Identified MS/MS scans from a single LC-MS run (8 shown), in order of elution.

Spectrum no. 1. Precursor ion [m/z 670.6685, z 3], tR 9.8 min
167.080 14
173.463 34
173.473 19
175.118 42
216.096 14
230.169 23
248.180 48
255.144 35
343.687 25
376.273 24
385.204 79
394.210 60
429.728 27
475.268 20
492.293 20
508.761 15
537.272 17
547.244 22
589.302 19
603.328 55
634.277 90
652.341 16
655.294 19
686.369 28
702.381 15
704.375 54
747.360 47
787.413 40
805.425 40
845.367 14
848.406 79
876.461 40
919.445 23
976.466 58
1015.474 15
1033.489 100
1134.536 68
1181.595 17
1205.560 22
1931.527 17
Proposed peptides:
#1 (tmt)-ASSQTTATGGATISQEDR	99%
Theoretical neutral mass: 2008.9864 Da
Mass error: -1.4 ppm
Share of listed intensity explained: 62%
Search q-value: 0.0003
Measured neutral mass: 2008.984 Da
Peak identities:
y1: 175.118
SQ internal: 216.096
whole tag: 230.169
b3: 475.268
y4: 547.244
b4: 603.328
y5: 634.277
b5-H2O: 686.369
b5: 704.375
y6: 747.360
b6-H2O: 787.413
b6: 805.425
y7: 848.406
b7: 876.461
y8: 919.445
y9: 976.466
y10-H2O: 1015.474
y10: 1033.489
y11: 1134.536
y12: 1205.560

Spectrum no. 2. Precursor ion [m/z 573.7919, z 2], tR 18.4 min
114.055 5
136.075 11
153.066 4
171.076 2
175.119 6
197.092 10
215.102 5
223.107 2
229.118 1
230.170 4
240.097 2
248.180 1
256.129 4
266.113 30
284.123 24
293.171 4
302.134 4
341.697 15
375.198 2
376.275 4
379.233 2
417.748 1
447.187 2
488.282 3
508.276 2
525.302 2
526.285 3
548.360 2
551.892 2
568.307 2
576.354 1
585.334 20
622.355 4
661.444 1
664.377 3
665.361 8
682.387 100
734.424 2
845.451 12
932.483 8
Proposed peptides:
#1 (ac)-ATSYPPLAER	99%
Theoretical neutral mass: 1145.5717 Da
Mass error: -2.1 ppm
Share of listed intensity explained: 77%
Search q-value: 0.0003
Measured neutral mass: 1145.569 Da
Peak identities:
b1: 114.055
immonium Y: 136.075
y1: 175.119
b2-H2O: 197.092
b2: 215.102
b3-H2O: 284.123
y5++: 293.171
b3: 302.134
y6++: 341.697
y3: 375.198
PPLA internal: 379.233
b4-H2O: 447.187
y4: 488.282
PPLAE internal: 508.276
y5-NH3: 568.307
y5: 585.334
y6-H2O: 664.377
y6-NH3: 665.361
y6: 682.387
y7: 845.451
y8: 932.483

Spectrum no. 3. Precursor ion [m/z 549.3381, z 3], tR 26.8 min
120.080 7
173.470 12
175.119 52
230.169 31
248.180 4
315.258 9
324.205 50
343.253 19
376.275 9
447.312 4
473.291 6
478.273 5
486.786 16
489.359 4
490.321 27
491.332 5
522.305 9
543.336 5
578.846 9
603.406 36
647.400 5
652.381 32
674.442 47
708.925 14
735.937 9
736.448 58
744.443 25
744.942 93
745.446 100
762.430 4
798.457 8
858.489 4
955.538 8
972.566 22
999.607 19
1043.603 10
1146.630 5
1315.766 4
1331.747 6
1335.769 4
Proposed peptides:
#1 (tmt)-LFLAPLDK(tmt)DR	99%
Theoretical neutral mass: 1644.9969 Da
Mass error: -2.7 ppm
Share of listed intensity explained: 63%
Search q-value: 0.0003
Measured neutral mass: 1644.992 Da
Peak identities:
immonium F: 120.080
y1: 175.119
whole tag: 230.169
a1: 315.258
y3++: 324.205
b1: 343.253
DK(tmt) internal: 473.291
y6-NH3++: 478.273
y6++: 486.786
b2: 490.321
y7++: 522.305
prec-H2O+++: 543.336
y8++: 578.846
b3: 603.406
y3: 647.400
y9++: 652.381
b4: 674.442
b9++: 736.448
y4: 762.430
PLDK(tmt)D internal: 798.457
y5-NH3: 858.489
y6-NH3: 955.538
y6: 972.566
b7: 999.607
y7: 1043.603

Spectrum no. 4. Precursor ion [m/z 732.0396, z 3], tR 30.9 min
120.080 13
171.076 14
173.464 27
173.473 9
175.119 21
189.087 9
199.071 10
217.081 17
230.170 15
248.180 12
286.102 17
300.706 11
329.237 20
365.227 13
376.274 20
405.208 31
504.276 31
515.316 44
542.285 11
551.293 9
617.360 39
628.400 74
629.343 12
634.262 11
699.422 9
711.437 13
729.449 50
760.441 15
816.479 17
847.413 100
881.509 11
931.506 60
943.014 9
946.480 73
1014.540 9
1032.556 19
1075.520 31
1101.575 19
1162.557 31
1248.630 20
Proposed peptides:
#1 (tmt)-VWITSDTSEVDDLVTER	99%
Theoretical neutral mass: 2193.1004 Da
Mass error: -1.6 ppm
Share of listed intensity explained: 78%
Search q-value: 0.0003
Measured neutral mass: 2193.097 Da
Peak identities:
TS-H2O internal: 171.076
y1: 175.119
TS internal: 189.087
DT-H2O internal: 199.071
DT internal: 217.081
whole tag: 230.170
b1: 329.237
y3: 405.208
y4: 504.276
b2: 515.316
y5: 617.360
b3: 628.400
b4-H2O: 711.437
b4: 729.449
b5: 816.479
y7: 847.413
b6: 931.506
y8: 946.480
b7-H2O: 1014.540
b7: 1032.556
y9: 1075.520
b8-H2O: 1101.575
y10: 1162.557
b9: 1248.630

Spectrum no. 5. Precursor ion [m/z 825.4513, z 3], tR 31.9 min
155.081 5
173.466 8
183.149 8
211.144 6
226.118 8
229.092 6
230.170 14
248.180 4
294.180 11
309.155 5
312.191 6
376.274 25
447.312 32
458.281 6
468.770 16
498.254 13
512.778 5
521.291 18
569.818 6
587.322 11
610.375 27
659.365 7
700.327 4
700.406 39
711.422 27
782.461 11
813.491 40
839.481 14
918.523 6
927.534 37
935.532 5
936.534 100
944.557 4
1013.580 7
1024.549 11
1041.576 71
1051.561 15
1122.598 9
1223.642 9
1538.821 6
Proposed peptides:
#1 (tmt)-IDELINNPLTADPGATYAK(tmt)	99%
Theoretical neutral mass: 2473.3470 Da
Mass error: -6.0 ppm
Share of listed intensity explained: 90%
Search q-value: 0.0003
Measured neutral mass: 2473.332 Da
Peak identities:
PG internal: 155.081
PL-CO internal: 183.149
PL internal: 211.144
PGA internal: 226.118
NN internal: 229.092
whole tag: 230.170
PLT-H2O internal: 294.180
PLT internal: 312.191
y1: 376.274
y2: 447.312
b2: 458.281
y7++: 468.770
PLTAD internal: 498.254
b3: 587.322
y3: 610.375
b4: 700.406
y4: 711.422
y5: 782.461
b5: 813.491
y6: 839.481
y7-H2O: 918.523
b6: 927.534
y7: 936.534
a7: 1013.580
b7-NH3: 1024.549
b7: 1041.576
y8: 1051.561
y9: 1122.598
y10: 1223.642
b12: 1538.821

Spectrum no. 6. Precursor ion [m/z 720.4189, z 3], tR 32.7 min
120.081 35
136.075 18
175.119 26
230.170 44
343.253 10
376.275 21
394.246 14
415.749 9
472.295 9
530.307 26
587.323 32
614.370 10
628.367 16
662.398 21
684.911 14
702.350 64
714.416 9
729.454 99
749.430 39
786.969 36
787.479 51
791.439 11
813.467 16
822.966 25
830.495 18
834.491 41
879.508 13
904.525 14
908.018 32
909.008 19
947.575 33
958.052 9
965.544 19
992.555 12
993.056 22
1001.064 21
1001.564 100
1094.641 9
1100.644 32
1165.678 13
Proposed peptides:
#1 (tmt)-LEDDK(tmt)PVLEFLGVAR	99%
Theoretical neutral mass: 2158.2403 Da
Mass error: -2.5 ppm
Share of listed intensity explained: 59%
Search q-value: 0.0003
Measured neutral mass: 2158.235 Da
Peak identities:
immonium F: 120.081
y1: 175.119
whole tag: 230.170
b1: 343.253
b2: 472.295
b5++: 530.307
b3: 587.323
b7++: 628.367
y6: 662.398
b8++: 684.911
b4: 702.350
prec-H2O+++: 714.416
y11++: 729.454
b9++: 749.430
y12++: 786.969
y7: 791.439
b10++: 822.966
b11++: 879.508
y8: 904.525
b12++: 908.018
y14++: 909.008
y10: 1100.644

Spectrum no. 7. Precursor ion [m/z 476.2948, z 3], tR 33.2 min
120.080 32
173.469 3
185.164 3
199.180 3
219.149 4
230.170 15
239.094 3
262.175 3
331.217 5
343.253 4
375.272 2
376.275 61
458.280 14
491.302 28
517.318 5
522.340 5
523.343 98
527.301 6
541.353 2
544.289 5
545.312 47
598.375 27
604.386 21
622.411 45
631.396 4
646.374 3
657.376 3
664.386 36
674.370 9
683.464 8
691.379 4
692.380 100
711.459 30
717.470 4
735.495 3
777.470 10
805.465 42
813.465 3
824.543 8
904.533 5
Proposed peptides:
#1 (tmt)-IDSFIVFK(tmt)	99%
Theoretical neutral mass: 1425.8637 Da
Mass error: -0.8 ppm
Share of listed intensity explained: 75%
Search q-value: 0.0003
Measured neutral mass: 1425.863 Da
Peak identities:
immonium F: 120.080
whole tag: 230.170
y2++: 262.175
b1: 343.253
y1: 376.275
b2: 458.280
a3: 517.318
y2: 523.343
b3-H2O: 527.301
b3: 545.312
y3: 622.411
a4: 664.386
b4-H2O: 674.370
b4: 692.380
y4: 735.495
a5: 777.470
b5: 805.465
b6: 904.533
Apparently also in the isolation window: (tmt)-TPLGLLLDK(tmt) (3+, m/z 476.64): y2 491.302, b3 541.353, b4 598.375, y3 604.386, b5 711.459, y4 717.470, b6 824.543

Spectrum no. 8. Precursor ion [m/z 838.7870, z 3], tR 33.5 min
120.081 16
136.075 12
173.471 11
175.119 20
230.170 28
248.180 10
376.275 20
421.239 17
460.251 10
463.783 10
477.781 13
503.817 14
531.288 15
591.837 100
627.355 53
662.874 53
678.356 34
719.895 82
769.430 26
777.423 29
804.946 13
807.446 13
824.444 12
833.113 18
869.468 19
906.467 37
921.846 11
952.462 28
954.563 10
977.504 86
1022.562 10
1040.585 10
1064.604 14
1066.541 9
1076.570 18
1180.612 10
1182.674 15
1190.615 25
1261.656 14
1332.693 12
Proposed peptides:
#1 (tmt)-RPETQILDAANVAEVFAGLDR	99%
Theoretical neutral mass: 2513.3441 Da
Mass error: -2.0 ppm
Share of listed intensity explained: 81%
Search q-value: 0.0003
Measured neutral mass: 2513.339 Da
Peak identities:
immonium F: 120.081
y1: 175.119
whole tag: 230.170
b5++: 421.239
y4: 460.251
b6++: 477.781
y5: 531.288
b8++: 591.837
b9++: 627.355
b10++: 662.874
y6: 678.356
b11++: 719.895
b12++: 769.430
y7: 777.423
b13++: 804.946
b5-NH3: 824.444
prec-NH3+++: 833.113
b14++: 869.468
y8: 906.467
b6: 954.563
y9: 977.504
y10: 1076.570
b8: 1182.674
y11: 1190.615
y12: 1261.656
y13: 1332.693

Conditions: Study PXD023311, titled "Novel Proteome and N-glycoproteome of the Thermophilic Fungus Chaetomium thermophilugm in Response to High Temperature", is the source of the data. Sample origin: Thermochaetoides thermophila. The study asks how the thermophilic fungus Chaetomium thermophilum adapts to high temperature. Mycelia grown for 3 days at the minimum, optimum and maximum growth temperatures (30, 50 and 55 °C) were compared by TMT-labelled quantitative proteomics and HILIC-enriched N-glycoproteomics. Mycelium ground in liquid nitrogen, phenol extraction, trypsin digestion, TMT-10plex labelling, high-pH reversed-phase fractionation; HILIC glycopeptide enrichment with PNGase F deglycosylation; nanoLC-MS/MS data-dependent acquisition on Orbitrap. Sample details: strain: CGMCC 3.17990; material: mycelium; medium: CCM medium; time: 3 days growth; temperature: 30, 50 and 55 °C mixed in one TMT set; fraction: 4. Protein digestion was performed with trypsin. Tandem mass spectra were obtained on Q Exactive Plus by means of HCD fragmentation.